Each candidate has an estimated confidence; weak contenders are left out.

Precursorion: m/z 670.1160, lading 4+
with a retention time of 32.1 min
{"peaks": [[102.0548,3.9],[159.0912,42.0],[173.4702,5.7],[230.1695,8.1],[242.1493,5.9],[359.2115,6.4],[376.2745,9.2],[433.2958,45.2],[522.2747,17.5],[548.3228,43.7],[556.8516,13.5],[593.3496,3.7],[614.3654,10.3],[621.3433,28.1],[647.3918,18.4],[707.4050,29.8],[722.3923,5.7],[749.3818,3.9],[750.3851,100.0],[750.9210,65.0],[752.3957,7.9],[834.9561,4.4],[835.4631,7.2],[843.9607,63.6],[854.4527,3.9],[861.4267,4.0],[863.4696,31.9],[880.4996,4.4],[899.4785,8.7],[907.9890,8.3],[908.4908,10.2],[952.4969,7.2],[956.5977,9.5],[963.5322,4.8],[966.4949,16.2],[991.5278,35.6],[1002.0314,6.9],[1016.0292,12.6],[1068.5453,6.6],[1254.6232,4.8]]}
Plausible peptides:
1. [+229.1629]-EYVELQWSWDRPLVVDGK[+229.1629]: 99%
Mods: a TMT 6/10/11-plex tag on the N-terminus and a TMT 6/10/11-plex tag on K18; Elemental formula: C119[13C]8H191N27[15N]2O34; Protein's organism: Chaetomium thermophilum; Observed mass: 2676.435 Da
Fragment matches: [(376.2745, "y1"), (433.2958, "y2"), (548.3228, "y3"), (647.3918, "y4"), (956.5977, "y7"), (556.8516, "y8^2+"), (614.3654, "y9^2+"), (707.4050, "y10^2+"), (750.9210, "y11^2+"), (843.9607, "y12^2+"), (907.9890, "y13^2+"), (359.2115, "b1"), (522.2747, "b2"), (621.3433, "b3"), (750.3851, "b4"), (863.4696, "b5"), (991.5278, "b6"), (861.4267, "b11^2+"), (966.4949, "b13^2+"), (1016.0292, "b14^2+"), (834.9561, "y12-H2O^2+"), (899.4785, "y13-NH3^2+"), (593.3496, "a3"), (722.3923, "a4"), (963.5322, "a6"), (242.1493, "LQ internal"), (102.0548, "immonium E"), (159.0912, "immonium W"), (230.1695, "whole tag"), (835.4631, "y12-H2O^2+ isotope"), (908.4908, "y13^2+ isotope")]

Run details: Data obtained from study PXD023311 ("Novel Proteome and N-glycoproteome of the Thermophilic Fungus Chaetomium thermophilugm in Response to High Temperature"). The sample derives from Thermochaetoides thermophila. The sample: strain: CGMCC 3.17990; material: mycelium; medium: CCM medium; time: 3 days growth; temperature: 30, 50 and 55 °C mixed in one TMT set; fraction: 5. Proteolysis was carried out with trypsin. Spectra from Q Exactive Plus, fragmentation method HCD.